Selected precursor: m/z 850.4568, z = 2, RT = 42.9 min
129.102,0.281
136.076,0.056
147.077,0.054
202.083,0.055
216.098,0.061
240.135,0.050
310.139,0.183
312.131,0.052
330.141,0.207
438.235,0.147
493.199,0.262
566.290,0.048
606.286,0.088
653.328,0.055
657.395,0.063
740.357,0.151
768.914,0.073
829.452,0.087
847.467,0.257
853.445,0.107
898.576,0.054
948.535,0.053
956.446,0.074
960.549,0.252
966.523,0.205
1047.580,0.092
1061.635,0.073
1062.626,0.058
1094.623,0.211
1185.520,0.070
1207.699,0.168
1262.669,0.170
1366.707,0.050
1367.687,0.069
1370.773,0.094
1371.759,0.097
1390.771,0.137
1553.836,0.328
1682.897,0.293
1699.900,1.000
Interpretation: NSQYLKLLSSQKYQ
Assignment confidence: secure
Elemental formula: C76H122N20O24
Matched intensity: 78%
Backbone bonds with an ion: 12 of 13
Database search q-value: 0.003
Source protein: Lysosomal protective protein (CTSA, P10619)
Taxon: Homo sapiens
Neutral mass: 1698.899 Da
Explained peaks:
| m/z | ion |
|---|---|
| 147.077 | y1 |
| 310.139 | y2 |
| 438.235 | y3 |
| 566.290 | y4 |
| 653.328 | y5 |
| 740.357 | y6 |
| 853.445 | y7 |
| 966.523 | y8 |
| 1094.623 | y9 |
| 1207.699 | y10 |
| 1370.773 | y11 |
| 202.083 | b2 |
| 330.141 | b3 |
| 493.199 | b4 |
| 606.286 | b5 |
| 847.467 | b7 |
| 960.549 | b8 |
| 1047.580 | b9 |
| 1262.669 | b11 |
| 1390.771 | b12 |
| 1553.836 | b13 |
| 312.131 | b3-18 |
| 829.452 | b7-18 |
| 768.914 | b13-17(2+) |
| 1699.900 | prec |
| 216.098 | internal SQ |
| 136.076 | imm(Y) |

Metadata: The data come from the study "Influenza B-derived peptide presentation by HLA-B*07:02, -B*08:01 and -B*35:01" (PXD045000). Organism: Homo sapiens. Recorded for this sample: strain: C1R.B*35:01; material: B-lymphoblastoid cells; genotype: transfected with HLA-B*35:01; treatment: uninfected; extract: HLA class I peptides immunopurified with W6/32 antibody; fraction: pool 9. Prep note: protease digestion skipped. Spectrometer: Q Exactive.